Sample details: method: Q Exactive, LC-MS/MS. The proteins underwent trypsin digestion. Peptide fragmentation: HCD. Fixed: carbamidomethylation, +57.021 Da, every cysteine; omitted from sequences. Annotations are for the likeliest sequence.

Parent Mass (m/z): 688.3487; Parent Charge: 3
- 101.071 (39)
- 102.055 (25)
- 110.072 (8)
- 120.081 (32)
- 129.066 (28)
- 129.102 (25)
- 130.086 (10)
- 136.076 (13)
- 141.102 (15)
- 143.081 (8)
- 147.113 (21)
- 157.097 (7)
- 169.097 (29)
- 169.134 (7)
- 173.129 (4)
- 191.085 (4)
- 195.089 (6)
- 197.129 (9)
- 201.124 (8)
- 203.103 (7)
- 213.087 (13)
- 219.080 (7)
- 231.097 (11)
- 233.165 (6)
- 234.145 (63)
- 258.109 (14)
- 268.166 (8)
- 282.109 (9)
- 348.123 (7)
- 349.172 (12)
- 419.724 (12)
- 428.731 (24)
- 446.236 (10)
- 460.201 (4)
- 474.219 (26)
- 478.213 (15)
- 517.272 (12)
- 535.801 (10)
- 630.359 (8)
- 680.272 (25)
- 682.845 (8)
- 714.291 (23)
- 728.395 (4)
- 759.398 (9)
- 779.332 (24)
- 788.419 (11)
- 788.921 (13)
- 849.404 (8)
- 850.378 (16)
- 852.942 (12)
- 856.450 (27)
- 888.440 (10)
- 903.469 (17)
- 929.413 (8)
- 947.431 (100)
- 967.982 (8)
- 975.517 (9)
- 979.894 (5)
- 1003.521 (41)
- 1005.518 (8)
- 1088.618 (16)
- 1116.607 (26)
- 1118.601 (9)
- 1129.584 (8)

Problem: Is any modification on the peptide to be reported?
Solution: Yes: deamidation on N17.

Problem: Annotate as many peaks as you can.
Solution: y9 = 947.43 | y2 = 234.15 | b9 = 1003.52 | a2 = 101.07 | F immonium = 120.08 | internal-PA = 169.10 | b2 = 129.07 | b8 = 856.45 | b10 = 1116.61 | y9^2 = 474.22 | y6 = 680.27 | E immonium = 102.06 | y1-H2O = 129.10 | b8^2 = 428.73 | y7 = 779.33 | y1 = 147.11 | y16^2 = 903.47 | y8 = 850.38 | internal-PA-CO = 141.10 | y4 = 478.21 | b3 = 258.11 | y14^2 M+1 = 788.92 | b8-H2O^2 = 419.72 | y3 = 349.17 | y15^2 = 852.94 | y14^2 = 788.42 | y4-NH3^2 = 231.10 | y1-NH3 = 130.09 | y9-H2O = 929.41 | internal-PAV = 268.17 | y17^2 = 967.98 | y4-H2O = 460.20

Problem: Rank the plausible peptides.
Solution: GAETELVRFLPAVSDEN[+0.9840]SK - 0.99

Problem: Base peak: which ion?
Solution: m/z: 947.431 | Ion: y9 | Description: the last 9 residues (PAVSDENSK), charge 1+

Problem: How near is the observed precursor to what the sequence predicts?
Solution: Calc. m/z 688.3479, error +1.2 ppm.

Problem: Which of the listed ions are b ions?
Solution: b2, b3, b8, b9 and b10.